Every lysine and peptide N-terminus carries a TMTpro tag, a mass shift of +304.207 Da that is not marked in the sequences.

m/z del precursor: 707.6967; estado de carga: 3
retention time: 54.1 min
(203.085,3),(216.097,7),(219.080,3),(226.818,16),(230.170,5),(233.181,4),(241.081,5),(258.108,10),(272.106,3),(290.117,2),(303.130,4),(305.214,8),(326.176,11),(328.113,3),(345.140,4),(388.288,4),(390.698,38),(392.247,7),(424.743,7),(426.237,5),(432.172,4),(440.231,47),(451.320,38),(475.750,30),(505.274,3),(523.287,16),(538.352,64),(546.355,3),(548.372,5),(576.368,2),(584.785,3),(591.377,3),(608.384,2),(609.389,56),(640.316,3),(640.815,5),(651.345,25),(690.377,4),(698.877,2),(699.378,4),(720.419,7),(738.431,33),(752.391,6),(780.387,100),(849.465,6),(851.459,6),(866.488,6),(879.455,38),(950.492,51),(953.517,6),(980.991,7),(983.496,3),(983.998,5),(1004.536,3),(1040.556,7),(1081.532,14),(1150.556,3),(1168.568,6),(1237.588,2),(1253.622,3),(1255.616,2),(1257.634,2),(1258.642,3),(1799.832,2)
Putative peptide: SMQEVAMSSQEASK
Match probability: 99%
Elemental formula: C75[13C]14H151N19[15N]4O31S2
Explained intensity: 71%
Bonds covered: 13 of 13
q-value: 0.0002
Observed mass: 2120.068 Da
Order not fixed by the main ion series: none
Fragment assignments:
203.085 → internal AM
216.097 → internal SQ
219.080 → internal MS
258.108 → internal QE
272.106 → internal AMS-H2O
290.117 → internal AMS
303.130 → internal SSQ
305.214 → whole tag
345.140 → internal SQE
392.247 → b1
424.743 → y5-H2O²⁺
432.172 → internal SSQE
451.320 → y1
505.274 → b2-H2O
523.287 → b2
538.352 → y2
591.377 → y3-H2O
609.389 → y3
651.345 → b3
720.419 → y4-H2O
738.431 → y4
752.391 → a4
780.387 → b4
849.465 → y5-NH3
851.459 → a5
866.488 → y5
879.455 → b5
950.492 → b6
953.517 → y6
1040.556 → y7
1081.532 → b7
1150.556 → b8-H2O
1168.568 → b8
1237.588 → b9-H2O

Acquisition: Proteins were proteolysed with trypsin. Acquisition was done on Orbitrap Fusion Lumos.